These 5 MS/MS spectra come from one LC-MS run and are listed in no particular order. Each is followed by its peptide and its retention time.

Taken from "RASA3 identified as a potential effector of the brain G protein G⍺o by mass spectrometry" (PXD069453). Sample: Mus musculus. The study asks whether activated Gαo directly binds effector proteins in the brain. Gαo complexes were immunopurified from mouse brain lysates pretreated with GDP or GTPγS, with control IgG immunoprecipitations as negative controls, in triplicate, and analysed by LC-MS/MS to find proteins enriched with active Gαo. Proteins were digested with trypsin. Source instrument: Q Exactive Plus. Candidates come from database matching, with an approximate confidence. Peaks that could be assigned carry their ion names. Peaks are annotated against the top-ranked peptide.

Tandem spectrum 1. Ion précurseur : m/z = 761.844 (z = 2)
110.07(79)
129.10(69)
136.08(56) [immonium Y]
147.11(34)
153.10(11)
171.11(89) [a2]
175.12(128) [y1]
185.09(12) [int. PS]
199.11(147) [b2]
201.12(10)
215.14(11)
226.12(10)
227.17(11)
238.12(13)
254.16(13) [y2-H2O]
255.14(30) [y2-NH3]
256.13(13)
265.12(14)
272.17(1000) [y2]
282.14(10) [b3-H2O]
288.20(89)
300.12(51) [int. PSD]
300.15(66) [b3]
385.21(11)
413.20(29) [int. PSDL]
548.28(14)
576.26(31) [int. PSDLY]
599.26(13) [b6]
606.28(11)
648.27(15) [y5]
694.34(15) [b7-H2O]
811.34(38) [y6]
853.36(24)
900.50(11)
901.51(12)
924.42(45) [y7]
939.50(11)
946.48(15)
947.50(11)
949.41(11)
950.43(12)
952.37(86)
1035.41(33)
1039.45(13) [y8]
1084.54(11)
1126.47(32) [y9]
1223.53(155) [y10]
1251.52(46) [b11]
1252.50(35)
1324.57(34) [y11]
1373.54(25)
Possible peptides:
1. TPTPSDLYC[+57.0215]TDPR [very strong, 99%]
Retention time: 73.0 min

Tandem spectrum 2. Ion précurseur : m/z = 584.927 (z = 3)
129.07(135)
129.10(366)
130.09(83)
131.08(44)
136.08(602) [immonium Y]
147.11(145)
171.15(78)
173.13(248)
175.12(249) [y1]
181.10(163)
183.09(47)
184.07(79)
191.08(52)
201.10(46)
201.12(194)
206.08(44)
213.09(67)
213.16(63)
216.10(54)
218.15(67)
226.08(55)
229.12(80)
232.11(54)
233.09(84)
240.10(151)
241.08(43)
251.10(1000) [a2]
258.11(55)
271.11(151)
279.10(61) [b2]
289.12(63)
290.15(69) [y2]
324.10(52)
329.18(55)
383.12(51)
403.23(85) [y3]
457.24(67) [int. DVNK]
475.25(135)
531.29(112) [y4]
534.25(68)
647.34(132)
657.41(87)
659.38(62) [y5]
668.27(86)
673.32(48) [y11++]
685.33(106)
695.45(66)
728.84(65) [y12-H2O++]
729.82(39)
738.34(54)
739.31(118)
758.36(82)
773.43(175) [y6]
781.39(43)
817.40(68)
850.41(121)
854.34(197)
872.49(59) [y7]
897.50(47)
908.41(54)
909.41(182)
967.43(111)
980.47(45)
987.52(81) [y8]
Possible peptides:
1. DYENDEDVNKQLDR [very strong, 99%]
Retention time: 53.5 min

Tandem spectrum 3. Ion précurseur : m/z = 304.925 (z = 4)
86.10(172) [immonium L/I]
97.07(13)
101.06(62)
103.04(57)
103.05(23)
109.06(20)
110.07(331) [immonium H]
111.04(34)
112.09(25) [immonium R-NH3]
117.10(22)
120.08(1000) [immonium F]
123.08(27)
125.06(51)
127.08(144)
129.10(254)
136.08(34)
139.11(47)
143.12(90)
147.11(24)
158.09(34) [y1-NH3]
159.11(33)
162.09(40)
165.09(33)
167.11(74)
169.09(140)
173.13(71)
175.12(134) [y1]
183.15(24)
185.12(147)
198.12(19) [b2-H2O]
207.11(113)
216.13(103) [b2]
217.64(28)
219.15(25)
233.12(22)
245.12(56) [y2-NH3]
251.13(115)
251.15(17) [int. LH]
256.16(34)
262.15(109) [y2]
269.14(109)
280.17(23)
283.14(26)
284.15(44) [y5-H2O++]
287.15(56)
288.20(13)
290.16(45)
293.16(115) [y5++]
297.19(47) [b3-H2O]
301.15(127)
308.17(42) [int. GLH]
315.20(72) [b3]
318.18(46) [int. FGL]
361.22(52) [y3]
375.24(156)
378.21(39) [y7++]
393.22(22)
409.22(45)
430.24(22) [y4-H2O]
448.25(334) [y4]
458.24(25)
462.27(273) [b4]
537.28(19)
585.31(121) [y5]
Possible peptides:
1. SKVFGLHSVSR [very strong, 99%]
Retention time: 50.2 min

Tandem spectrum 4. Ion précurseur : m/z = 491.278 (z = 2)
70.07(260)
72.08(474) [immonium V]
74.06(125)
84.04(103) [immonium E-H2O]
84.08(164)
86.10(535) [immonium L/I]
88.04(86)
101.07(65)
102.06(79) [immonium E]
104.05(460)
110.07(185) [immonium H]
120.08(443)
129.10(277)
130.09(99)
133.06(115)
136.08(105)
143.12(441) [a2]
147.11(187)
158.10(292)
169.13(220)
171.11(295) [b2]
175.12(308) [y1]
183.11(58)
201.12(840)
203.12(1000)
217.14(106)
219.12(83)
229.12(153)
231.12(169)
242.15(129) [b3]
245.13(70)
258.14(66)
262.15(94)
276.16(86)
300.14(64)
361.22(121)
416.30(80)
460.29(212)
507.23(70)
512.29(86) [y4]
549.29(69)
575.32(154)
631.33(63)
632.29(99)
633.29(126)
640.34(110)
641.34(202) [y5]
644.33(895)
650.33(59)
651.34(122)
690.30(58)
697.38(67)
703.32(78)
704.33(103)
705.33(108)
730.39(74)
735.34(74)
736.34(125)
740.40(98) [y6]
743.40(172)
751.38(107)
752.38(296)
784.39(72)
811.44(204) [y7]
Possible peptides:
1. AVAVESIHR [very strong, 99%]
Retention time: 39.1 min

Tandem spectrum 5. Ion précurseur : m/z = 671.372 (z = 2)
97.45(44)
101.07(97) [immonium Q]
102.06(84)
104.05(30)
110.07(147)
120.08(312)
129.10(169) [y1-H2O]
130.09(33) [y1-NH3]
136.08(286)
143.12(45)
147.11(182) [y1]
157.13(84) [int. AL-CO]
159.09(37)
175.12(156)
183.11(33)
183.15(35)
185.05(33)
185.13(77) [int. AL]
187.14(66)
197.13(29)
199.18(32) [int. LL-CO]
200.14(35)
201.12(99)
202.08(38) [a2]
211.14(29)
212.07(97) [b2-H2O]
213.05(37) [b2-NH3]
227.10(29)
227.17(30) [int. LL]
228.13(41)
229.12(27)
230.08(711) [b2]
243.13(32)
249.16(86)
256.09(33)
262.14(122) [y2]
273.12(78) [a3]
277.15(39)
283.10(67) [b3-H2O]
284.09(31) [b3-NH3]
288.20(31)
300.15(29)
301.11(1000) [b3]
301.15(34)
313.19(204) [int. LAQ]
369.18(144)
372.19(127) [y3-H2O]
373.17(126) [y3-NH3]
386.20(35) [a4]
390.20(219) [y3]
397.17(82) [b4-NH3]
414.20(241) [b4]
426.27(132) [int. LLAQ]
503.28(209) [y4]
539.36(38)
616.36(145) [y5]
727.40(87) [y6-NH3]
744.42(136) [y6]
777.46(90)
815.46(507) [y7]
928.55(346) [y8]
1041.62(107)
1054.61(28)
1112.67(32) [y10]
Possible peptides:
1. DNALLAQLIQDK [very strong, 99%]
Retention time: 137.7 min